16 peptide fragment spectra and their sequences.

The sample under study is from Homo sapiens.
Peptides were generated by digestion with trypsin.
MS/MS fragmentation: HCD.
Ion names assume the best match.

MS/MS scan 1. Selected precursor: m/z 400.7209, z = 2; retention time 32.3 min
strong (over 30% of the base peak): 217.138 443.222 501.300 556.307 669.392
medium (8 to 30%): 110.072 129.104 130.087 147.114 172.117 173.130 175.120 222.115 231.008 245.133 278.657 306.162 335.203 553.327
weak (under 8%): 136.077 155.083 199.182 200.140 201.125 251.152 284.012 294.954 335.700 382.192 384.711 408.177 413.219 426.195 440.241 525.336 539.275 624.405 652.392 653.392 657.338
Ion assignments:
110.07,H immonium
175.12,y1
217.14,a2
245.13,b2
251.15,int(IH)
278.66,y4²⁺
306.16,y2
335.20,y5²⁺
382.19,int(IHM)
426.20,y3-NH3
443.22,y3
539.28,y4-NH3
556.31,y4
669.39,y5
First choice: MLIHMR (confidence 99%)
Explained intensity: 67%
Cleavages seen: 5 of 5
Neutral mass: 799.427 Da

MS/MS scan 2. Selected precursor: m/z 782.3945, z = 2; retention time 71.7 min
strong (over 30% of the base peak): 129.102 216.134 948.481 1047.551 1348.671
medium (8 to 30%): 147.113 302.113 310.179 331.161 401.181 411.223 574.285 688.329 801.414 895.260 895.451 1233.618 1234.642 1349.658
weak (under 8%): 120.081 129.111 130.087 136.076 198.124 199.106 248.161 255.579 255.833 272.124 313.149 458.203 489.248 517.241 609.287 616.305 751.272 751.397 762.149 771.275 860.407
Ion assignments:
120.08,F immonium
129.10,y1-H2O
130.09,y1-NH3
136.08,Y immonium
147.11,y1
198.12,b2-H2O
199.11,b2-NH3
216.13,b2
302.11,int(DW)
310.18,y2
313.15,b3-H2O
331.16,b3
401.18,int(DWV)
411.22,y3
489.25,a4
517.24,b4
574.29,y4
616.31,b5
688.33,y5
801.41,y6
948.48,y7
1047.55,y8
1233.62,y9
1348.67,y10
First choice: SKDWVFLNYTYK (confidence 99%)
Explained intensity: 79%
Cleavages seen: 10 of 11
Neutral mass: 1562.774 Da

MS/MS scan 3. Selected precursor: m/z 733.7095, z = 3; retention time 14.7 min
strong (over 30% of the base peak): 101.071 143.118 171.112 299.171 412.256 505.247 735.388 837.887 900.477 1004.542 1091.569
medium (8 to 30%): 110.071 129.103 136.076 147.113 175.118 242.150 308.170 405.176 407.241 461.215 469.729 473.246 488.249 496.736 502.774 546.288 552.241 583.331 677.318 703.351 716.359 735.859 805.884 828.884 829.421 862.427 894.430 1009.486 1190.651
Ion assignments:
101.07,Q immonium
110.07,H immonium
136.08,Y immonium
143.12,a2
171.11,b2
175.12,y1
242.15,int(LQ)
299.17,b3
412.26,b4
583.33,y5
677.32,y12²⁺
805.88,y15-CH4SO²⁺
828.88,b16-NH3²⁺
837.89,y15²⁺
862.43,y16-CH4SO²⁺
894.43,y16²⁺
900.48,b9-NH3
First choice: GLQIIGTYAQTEM(+15.99)GHGTHLR (confidence 90%)
Explained intensity: 50%
Cleavages seen: 7 of 19
Neutral mass: 2198.107 Da
Likely interfering peptide: LGHVVM(+15.99)GNNAVSPYQQVIEK, charge 3, m/z 733.71; its peaks: y1 147.11, b3 308.17, b4 407.24, y8 1004.54, b10 1009.49, y9 1091.57

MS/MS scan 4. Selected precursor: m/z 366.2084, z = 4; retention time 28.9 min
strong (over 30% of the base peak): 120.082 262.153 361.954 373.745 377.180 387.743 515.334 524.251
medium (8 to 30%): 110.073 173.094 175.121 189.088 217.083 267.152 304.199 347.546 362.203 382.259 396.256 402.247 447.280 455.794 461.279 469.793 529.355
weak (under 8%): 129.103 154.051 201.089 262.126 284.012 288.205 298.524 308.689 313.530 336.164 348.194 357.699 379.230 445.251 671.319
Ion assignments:
110.07,H immonium
120.08,F immonium
175.12,y1
262.15,y2
313.53,b7³⁺
336.16,y5²⁺
361.95,precursor-NH3⁴⁺
362.20,precursor-NH3⁴⁺ isotope
377.18,y3
387.74,b6-NH3²⁺
396.26,b6²⁺
445.25,y10³⁺
461.28,b7-NH3²⁺
469.79,b7²⁺
524.25,y4
671.32,y5
First choice: KRKQLHFFDSR (confidence 90%)
Explained intensity: 60%
Cleavages seen: 6 of 10
Neutral mass: 1460.804 Da

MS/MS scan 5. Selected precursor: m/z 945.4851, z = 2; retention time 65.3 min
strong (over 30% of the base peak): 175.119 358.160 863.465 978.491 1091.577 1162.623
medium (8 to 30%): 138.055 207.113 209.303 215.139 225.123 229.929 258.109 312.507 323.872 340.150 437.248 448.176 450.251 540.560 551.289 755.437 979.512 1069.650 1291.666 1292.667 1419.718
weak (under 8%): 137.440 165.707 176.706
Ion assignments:
175.12,y1
215.14,a2
225.12,b2-H2O
258.11,int(QE)
340.15,b3-H2O
358.16,b3
437.25,y3
551.29,y4
863.47,y7
978.49,y8
1091.58,y9
1162.62,y10
1291.67,y11
1292.67,y11 isotope
1419.72,y12
First choice: (+42.01)-LSDLQEALDQALNYVR (confidence 99%)
Explained intensity: 77%
Cleavages seen: 10 of 15
Neutral mass: 1888.956 Da

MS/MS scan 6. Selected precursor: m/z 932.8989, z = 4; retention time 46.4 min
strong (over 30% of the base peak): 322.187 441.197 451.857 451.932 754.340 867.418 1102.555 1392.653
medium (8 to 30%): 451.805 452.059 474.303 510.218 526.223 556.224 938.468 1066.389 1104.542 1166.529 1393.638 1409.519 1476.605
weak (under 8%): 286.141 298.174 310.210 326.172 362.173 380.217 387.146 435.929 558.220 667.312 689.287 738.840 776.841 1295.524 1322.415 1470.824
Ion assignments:
286.14,b3
322.19,y2
326.17,int(IPD)
441.20,int(PDID)
526.22,int(PENNA)
556.22,int(PDIDD)
667.31,y5
689.29,b6
754.34,y6
776.84,y13²⁺
867.42,y7
938.47,y8
1166.53,y10
1392.65,y12
1409.52,b12
First choice: GDIC(+57.02)KDDFDNDNIPDIDDVC(+57.02)PENNAISETDFR (confidence 90%)
Explained intensity: 53%
Cleavages seen: 11 of 31
Neutral mass: 3727.566 Da

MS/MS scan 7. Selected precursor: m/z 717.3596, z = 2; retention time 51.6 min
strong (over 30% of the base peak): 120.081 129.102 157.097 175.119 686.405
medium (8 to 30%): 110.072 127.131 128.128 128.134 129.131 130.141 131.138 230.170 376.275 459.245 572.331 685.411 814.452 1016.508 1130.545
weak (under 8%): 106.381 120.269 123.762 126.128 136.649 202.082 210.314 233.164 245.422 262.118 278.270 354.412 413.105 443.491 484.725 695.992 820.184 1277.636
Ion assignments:
110.07,H immonium
120.08,F immonium
129.10,a1
157.10,b1
175.12,y1
202.08,int(NS)
262.12,int(FN)
459.25,y3
572.33,y4
685.41,y5
814.45,y6
1016.51,y8
1130.55,y9
1277.64,y10
First choice: (+43.01)-IFNSDELIHFR (confidence 99%)
Explained intensity: 58%
Cleavages seen: 8 of 10
Neutral mass: 1432.705 Da

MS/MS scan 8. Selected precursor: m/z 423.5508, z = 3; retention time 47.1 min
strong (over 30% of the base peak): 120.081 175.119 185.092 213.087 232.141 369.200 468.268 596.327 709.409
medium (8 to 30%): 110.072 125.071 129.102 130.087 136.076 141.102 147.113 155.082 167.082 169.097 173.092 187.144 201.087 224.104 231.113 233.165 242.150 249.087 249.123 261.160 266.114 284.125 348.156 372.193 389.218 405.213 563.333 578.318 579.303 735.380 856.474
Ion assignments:
110.07,H immonium
120.08,F immonium
141.10,int(PA-CO)
169.10,int(PA)
173.09,int(AQ(+0.98)-CO)
175.12,y1
185.09,a2
201.09,int(AQ(+0.98))
213.09,b2
232.14,y2
233.17,int(FL-CO)
242.15,int(LQ)
261.16,int(FL)
266.11,b3-H2O
284.13,b3
348.16,int(AQ(+0.98)F)
369.20,y3
389.22,int(FLQ)
468.27,y4
579.30,y5-NH3
596.33,y5
709.41,y6
856.47,y7
First choice: DPAQ(+0.98)FLQVHGR (confidence 95%); else DPAQFLQVHGR selected as M+1 (confidence 5%)
A deamidated peptide is hard to tell from a heavier isotope of the unmodified one.
Explained intensity: 77%
Cleavages seen: 9 of 10
Neutral mass: 1267.631 Da

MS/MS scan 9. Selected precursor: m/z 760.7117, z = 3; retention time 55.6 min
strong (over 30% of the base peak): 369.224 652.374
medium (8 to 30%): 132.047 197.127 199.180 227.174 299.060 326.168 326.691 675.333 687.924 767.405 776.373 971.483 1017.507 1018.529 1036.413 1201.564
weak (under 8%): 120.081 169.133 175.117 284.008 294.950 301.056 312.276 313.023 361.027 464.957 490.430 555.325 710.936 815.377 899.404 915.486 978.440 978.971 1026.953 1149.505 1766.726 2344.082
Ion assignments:
120.08,F immonium
169.13,int(PV-CO)
175.12,y1
197.13,int(PV)
326.17,int(PVE)
326.69,y6²⁺
369.22,y3
555.33,y5
652.37,y6
767.41,y7
899.40,y16-H2O²⁺
971.48,y9
1201.56,y11
First choice: (+42.01)-LLPVEPC(+57.02)DLTEGFDPSVPPR (confidence 90%)
Explained intensity: 58%
Cleavages seen: 7 of 19
Neutral mass: 2279.113 Da

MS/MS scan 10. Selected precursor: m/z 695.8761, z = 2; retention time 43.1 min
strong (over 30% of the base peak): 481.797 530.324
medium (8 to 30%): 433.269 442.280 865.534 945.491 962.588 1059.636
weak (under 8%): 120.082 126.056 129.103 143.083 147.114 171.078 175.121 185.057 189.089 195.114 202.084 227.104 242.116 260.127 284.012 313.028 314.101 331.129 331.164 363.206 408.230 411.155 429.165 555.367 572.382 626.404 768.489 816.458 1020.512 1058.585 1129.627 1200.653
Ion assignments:
143.08,int(AA)
175.12,y1
185.06,b2-H2O
195.11,int(PP)
227.10,int(EP)
314.10,b3-H2O
363.21,int(PPPA)
408.23,int(PPAAA)
411.16,b4-H2O
429.17,b4
433.27,y9²⁺
442.28,y4
481.80,y10²⁺
530.32,y11²⁺
555.37,y5
626.40,y6
865.53,y9
962.59,y10
1059.64,y11
First choice: N(+0.98)SEPPPAAALPLGR (confidence 99%)
Explained intensity: 79%
Cleavages seen: 7 of 13
Neutral mass: 1389.738 Da

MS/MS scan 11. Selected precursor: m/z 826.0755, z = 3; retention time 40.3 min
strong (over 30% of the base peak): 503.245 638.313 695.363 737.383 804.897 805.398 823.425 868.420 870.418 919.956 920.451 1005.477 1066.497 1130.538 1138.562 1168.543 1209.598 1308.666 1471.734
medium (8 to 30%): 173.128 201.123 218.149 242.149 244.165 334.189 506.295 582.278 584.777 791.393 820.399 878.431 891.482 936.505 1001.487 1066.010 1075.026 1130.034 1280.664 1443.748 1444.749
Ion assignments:
201.12,y2-NH3
218.15,y2
242.15,int(IQ)
503.25,y8²⁺
582.28,b4
584.78,y9²⁺
638.31,y5
695.36,b5
737.38,y6
804.90,b13²⁺
805.40,b13²⁺ isotope
820.40,precursor-NH3³⁺
823.43,b6
868.42,y7
870.42,b14²⁺
919.96,b15²⁺
920.45,b15²⁺ isotope
936.51,b7
1001.49,b16²⁺
1005.48,y8
1066.01,b17²⁺
1130.03,b18²⁺
1130.54,b18²⁺ isotope
1138.56,b9
1168.54,y9
1209.60,b10
1308.67,b11
1471.73,b12
First choice: (-17.03)-QRQWIQISDAVYHMVYEQAK (confidence 99%)
Explained intensity: 83%
Cleavages seen: 14 of 19
Neutral mass: 2475.205 Da

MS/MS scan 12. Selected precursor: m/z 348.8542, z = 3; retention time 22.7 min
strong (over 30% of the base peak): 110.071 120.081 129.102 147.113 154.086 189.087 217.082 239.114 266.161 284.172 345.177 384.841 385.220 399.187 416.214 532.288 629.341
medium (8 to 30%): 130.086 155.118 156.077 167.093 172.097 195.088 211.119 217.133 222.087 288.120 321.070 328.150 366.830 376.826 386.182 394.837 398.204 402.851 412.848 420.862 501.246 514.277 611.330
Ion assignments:
110.07,H immonium
120.08,F immonium
129.10,y1-H2O
130.09,y1-NH3
147.11,y1
189.09,int(SE-CO)
211.12,int(TH-CO)
217.08,int(SE)
239.11,int(TH)
266.16,y2-H2O
284.17,y2
288.12,int(SEA)
328.15,b3-NH3
345.18,b3
385.22,y3
386.18,int(FTH)
398.20,b4-H2O
399.19,b4-NH3
416.21,b4
514.28,y4-H2O
532.29,y4
611.33,y5-H2O
629.34,y5
First choice: KSEAPFTHK (confidence 99%)
Explained intensity: 73%
Cleavages seen: 6 of 8
Neutral mass: 1043.541 Da

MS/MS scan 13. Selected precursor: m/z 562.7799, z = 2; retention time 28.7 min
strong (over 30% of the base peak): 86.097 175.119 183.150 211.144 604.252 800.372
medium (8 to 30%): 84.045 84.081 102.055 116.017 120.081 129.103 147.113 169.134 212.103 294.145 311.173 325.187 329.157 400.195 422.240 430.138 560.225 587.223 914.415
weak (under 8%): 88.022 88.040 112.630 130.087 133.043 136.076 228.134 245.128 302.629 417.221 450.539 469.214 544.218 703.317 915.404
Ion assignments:
86.10,L/I immonium
133.04,C(cam) immonium
175.12,y1
183.15,a2
211.14,b2
212.10,int(NP)
228.13,int(LN)
302.63,y5²⁺
311.17,int(NPV)
325.19,b3
422.24,b4
430.14,int(PGC(+57.02)N(+0.98))
587.22,y5-NH3
604.25,y5
703.32,y6
800.37,y7
914.42,y8
First choice: PLNPVPGC(+57.02)N(+0.98)R (confidence 99%)
Explained intensity: 66%
Cleavages seen: 5 of 9
Neutral mass: 1123.545 Da

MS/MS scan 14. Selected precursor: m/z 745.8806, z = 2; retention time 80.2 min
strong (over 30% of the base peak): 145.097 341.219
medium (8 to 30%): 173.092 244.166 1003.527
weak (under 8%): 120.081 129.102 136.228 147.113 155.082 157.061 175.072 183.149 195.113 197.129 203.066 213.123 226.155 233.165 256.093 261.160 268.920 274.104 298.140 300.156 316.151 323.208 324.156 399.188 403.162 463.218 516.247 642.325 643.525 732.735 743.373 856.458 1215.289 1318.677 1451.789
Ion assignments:
120.08,F immonium
129.10,y1-H2O
145.10,a2
147.11,y1
155.08,b2-H2O
173.09,b2
175.07,int(N(+0.98)S-CO)
195.11,int(PP)
203.07,int(N(+0.98)S)
226.16,y2-H2O
233.17,int(IF-CO)
244.17,y2
256.09,int(AN(+0.98)S-H2O)
261.16,int(IF)
274.10,int(AN(+0.98)S)
298.14,int(N(+0.98)SI-H2O)
316.15,int(N(+0.98)SI)
323.21,y3-H2O
341.22,y3
403.16,int(TWD)
463.22,int(N(+0.98)SIF)
516.25,int(LTWD)
642.33,y5
743.37,y6
856.46,y7
1003.53,y8
1318.68,y11
First choice: TAN(+0.98)SIFLTWDPPK (confidence 99%)
Explained intensity: 90%
Cleavages seen: 8 of 12
Neutral mass: 1489.747 Da

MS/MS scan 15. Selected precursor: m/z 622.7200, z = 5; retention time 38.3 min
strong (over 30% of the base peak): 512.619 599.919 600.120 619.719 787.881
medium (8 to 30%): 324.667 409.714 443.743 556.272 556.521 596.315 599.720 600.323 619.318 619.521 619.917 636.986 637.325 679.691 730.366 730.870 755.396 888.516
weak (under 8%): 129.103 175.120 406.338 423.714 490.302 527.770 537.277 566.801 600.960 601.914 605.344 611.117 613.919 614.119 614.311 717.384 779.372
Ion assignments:
175.12,y1
423.71,b7²⁺
490.30,y4
512.62,y13³⁺
537.28,b9²⁺
599.72,y25⁵⁺
599.92,y25⁵⁺ isotope
600.12,y25⁵⁺ 2nd isotope
600.32,y25⁵⁺ 3rd isotope
619.32,precursor-NH3⁵⁺
619.52,precursor-NH3⁵⁺ isotope
619.72,precursor-NH3⁵⁺ 2nd isotope
619.92,precursor-NH3⁵⁺ 3rd isotope
636.99,y16³⁺
637.33,y16³⁺ isotope
679.69,y17³⁺
717.38,y18³⁺
730.37,b12²⁺
730.87,b12²⁺ isotope
755.40,y19³⁺
779.37,b13-NH3²⁺
787.88,b13²⁺
888.52,y8
First choice: DKRPEGYNLKEEDGRYRDPTTVTTLR (confidence 90%)
Explained intensity: 80%
Cleavages seen: 10 of 25
Neutral mass: 3108.564 Da

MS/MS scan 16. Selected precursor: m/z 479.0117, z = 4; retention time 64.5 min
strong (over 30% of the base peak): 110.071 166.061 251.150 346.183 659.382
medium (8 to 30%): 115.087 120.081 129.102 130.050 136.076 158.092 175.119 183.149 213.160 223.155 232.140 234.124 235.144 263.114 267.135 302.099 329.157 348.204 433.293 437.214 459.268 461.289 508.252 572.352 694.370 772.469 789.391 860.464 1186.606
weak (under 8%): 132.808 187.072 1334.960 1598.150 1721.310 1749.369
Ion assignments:
110.07,H immonium
158.09,y1-NH3
175.12,y1
187.07,int(GE)
223.16,a2
232.14,y2
251.15,b2
302.10,int(EN(+0.98)G)
329.16,y3-NH3
346.18,y3
348.20,b3
433.29,a4
437.21,b8-H2O²⁺
459.27,y4
461.29,b4
572.35,y5
659.38,y6
772.47,y7
First choice: IHPLEN(+0.98)GEIHISLINGR (confidence 99%)
Explained intensity: 63%
Cleavages seen: 10 of 16
Neutral mass: 1912.018 Da